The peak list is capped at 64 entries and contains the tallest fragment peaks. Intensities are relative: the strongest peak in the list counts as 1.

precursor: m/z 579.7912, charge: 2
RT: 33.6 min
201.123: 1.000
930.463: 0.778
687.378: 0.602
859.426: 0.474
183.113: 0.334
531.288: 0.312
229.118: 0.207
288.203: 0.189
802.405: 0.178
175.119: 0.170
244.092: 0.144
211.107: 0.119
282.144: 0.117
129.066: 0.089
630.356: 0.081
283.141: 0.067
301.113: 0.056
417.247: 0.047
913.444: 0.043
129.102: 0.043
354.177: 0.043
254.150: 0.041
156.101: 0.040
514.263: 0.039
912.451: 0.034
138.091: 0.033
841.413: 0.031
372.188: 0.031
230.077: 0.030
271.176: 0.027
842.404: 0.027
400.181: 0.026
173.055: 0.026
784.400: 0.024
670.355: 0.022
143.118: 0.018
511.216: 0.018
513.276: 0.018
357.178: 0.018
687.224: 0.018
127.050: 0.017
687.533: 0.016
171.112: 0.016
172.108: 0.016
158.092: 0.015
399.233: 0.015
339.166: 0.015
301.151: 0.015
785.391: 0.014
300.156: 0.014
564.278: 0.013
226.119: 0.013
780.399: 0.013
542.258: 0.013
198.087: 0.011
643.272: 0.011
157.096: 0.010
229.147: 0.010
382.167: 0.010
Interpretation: EVAGDGVNEIR
Confidence in the match: near certain
PTMs: none
Calculated mass: 1157.5677 Da
Error: +0.2 ppm
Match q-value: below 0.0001
Protein's organism: Cupriavidus metallidurans
Measured neutral mass: 1157.568 Da
Order not shown by the fragments: E1-V2
Explained peaks: {"129.066": "internal AG", "129.102": "internal GV-CO", "143.118": "internal VA-CO", "157.096": "internal GV", "158.092": "y1-NH3", "171.112": "internal VA", "173.055": "internal GD", "175.119": "y1", "201.123": "a2", "211.107": "b2-H2O", "229.118": "b2", "230.077": "internal GDG", "244.092": "internal NE", "271.176": "y2-NH3", "282.144": "b3-H2O", "288.203": "y2", "300.156": "b3", "301.113": "internal AGDG", "339.166": "b4-H2O", "357.178": "b4", "399.233": "y3-H2O", "400.181": "internal GVNE", "417.247": "y3", "511.216": "b6-H2O", "513.276": "y4-H2O", "514.263": "y4-NH3", "531.288": "y4", "630.356": "y5", "670.355": "y6-NH3", "687.378": "y6", "784.400": "y7-H2O", "802.405": "y7", "841.413": "y8-H2O", "842.404": "y8-NH3", "859.426": "y8", "912.451": "y9-H2O", "913.444": "y9-NH3", "930.463": "y9"}

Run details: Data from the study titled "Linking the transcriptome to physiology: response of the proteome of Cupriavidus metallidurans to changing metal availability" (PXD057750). Biological source: Cupriavidus metallidurans CH34. Experimental condition: medium: Tris-buffered mineral salt medium with sodium gluconate. Proteolysis: trypsin. Acquired on Orbitrap Exploris 480 with HCD.